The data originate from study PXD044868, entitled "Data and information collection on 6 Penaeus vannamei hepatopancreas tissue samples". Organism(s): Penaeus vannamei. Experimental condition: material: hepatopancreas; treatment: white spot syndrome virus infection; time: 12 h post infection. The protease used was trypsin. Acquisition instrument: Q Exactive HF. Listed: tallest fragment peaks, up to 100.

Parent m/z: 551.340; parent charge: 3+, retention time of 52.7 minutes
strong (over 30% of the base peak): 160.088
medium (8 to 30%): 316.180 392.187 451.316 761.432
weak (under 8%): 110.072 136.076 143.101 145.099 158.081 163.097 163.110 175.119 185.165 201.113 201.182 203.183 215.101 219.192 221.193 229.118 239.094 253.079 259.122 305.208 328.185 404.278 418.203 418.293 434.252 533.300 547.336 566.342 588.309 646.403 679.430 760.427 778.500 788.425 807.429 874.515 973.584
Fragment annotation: {"451.316": "y1", "566.342": "y2", "679.430": "y3", "778.500": "y4", "434.252": "b1", "547.336": "b2", "646.403": "b3", "761.432": "b4", "874.515": "b5", "973.584": "b6", "328.185": "internal IVD", "305.208": "whole tag"}
Call: (+304.21)-EIVDIVLDK(+304.21)
Conf.: near certain
Not ruled out: none close
PTMs: an iTRAQ 8-plex tag on the N-terminus and an iTRAQ 8-plex tag on K9 | Calculated mass: 1651.0017 Da | Matched intensity: 27% | Backbone bonds with an ion: 8 of 8 | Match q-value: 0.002 | Organism: Penaeus vannamei | Measured neutral mass: 1650.998 Da